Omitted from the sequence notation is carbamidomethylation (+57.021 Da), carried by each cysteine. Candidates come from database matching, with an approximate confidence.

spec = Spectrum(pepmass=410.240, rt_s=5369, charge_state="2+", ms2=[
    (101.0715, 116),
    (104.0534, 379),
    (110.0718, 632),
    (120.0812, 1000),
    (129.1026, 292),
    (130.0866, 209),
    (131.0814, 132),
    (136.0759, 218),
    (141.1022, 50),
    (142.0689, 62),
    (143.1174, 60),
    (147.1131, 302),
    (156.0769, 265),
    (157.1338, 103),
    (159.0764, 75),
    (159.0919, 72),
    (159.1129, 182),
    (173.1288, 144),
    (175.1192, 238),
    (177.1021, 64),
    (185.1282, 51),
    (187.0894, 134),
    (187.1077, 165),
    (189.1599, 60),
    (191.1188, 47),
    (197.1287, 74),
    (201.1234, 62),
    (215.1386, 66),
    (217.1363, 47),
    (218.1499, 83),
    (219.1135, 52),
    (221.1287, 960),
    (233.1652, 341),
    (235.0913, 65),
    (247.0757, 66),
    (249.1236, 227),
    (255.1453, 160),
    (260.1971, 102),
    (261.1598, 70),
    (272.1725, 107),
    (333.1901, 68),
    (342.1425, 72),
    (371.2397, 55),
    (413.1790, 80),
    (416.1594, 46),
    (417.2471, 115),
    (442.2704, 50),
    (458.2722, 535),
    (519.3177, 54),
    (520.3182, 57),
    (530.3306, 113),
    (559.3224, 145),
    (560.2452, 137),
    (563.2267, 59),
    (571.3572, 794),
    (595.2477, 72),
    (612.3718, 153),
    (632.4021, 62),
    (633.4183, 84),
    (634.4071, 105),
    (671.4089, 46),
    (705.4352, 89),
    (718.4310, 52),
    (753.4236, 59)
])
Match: TFISVPR [0.35]; TFLSVPR [0.35]; TFIVSPR [0.25]
Labelled peaks (first sequence): 175.1192 y1 +R, 272.1725 y2 +P, 371.2397 y3 +V, 458.2722 y4 +S, 571.3572 y5 +I, 718.4310 y6 +F, 249.1236 b2 +TF, 255.1453 y2-17, 221.1287 a2, 120.0812 imm(F)

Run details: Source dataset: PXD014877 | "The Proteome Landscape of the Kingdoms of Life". The sample: organism: Gallus gallus; fraction: high-pH fraction 7. Proteins were subjected to digestion with trypsin. Instrument = Q Exactive; fragmentation = HCD.